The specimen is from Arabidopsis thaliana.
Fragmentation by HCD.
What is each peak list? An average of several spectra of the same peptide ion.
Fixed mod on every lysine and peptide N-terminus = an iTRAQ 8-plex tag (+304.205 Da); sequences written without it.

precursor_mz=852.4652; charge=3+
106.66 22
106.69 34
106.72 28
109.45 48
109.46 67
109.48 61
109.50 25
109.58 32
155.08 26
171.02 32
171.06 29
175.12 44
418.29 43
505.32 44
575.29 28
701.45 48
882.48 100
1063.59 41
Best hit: LSPVFTGGPGVEEVPPIWVDR [high, 90%]
Formula: C112[13C]7H183N28[15N]O33
Calculated monoisotopic mass: 2554.3738 Da
Protein match: Protein TOC75-3, chloroplastic (TOC75-3, Q9STE8)
Protein positions: 542-562
Order taken from the database: P3-V4, F5-G8, P9-V14, P15-I17, W18-D20
Fragment ions:
internal GP: 155.08
y1: 175.12
b1: 418.29
b2: 505.32
y4: 575.29
b4: 701.45
y7: 882.48
b8: 1063.59